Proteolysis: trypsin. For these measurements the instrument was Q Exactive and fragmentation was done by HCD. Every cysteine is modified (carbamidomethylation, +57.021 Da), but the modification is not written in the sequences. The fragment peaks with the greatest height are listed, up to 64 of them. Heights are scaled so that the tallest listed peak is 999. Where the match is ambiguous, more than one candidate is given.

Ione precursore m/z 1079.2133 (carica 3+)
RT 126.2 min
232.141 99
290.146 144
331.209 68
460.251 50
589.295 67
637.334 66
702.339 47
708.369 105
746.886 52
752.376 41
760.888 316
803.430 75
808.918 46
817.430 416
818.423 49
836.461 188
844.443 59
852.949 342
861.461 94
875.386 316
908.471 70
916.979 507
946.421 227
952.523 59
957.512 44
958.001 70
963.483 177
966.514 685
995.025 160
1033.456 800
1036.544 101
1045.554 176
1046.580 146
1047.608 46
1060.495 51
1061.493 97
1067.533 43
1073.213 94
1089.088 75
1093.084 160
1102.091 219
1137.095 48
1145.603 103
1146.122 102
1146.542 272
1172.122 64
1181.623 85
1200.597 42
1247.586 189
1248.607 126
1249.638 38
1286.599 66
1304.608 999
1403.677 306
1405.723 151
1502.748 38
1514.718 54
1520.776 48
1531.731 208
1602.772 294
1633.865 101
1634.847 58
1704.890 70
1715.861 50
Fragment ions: 232.141 y_2; 331.209 y_3; 460.251 y_4; 589.295 y_5; 875.386 y_8; 946.421 y_9; 1033.456 y_10; 1146.542 y_11; 1247.586 y_12; 1304.608 y_13; 1403.677 y_14; 702.339 y_14++; 1531.731 y_15; 1602.772 y_16; 1715.861 y_17; 1200.597 y_24++; 637.334 b_5; 708.369 b_6; 836.461 b_7; 1520.776 b_14; 760.888 b_14++; 1633.865 b_15; 817.430 b_15++; 1704.890 b_16; 852.949 b_16++; 916.979 b_17++; 966.514 b_18++; 995.025 b_19++; 1045.554 b_20++; 1102.091 b_21++; 1145.603 b_22++; 1502.748 b_29++; 1286.599 y_13-H2O; 1514.718 y_15-NH3; 752.376 b_14-NH3++; 808.918 b_15-NH3++; 844.443 b_16-NH3++; 908.471 b_17-NH3++; 957.512 b_18-H2O++; 958.001 b_18-NH3++; 1036.544 b_20-H2O++; 1093.084 b_21-H2O++; 1137.095 b_22-NH3++; 1172.122 b_23-H2O++; 1073.213 precursor-H2O+++
Possible peptides:
* KIEEHAKPISDSNAIAQVGTISAGNDEEVGR - 0.99
Formula: C135H223N41O51
Monoisotopic mass: 3234.6117 Da
Error: +2.0 ppm
Backbone bonds with an ion: 17 of 30
Measured neutral mass: 3234.618 Da
Order taken from the database: K1-H5, P8-A14, G24-D26, G30-R31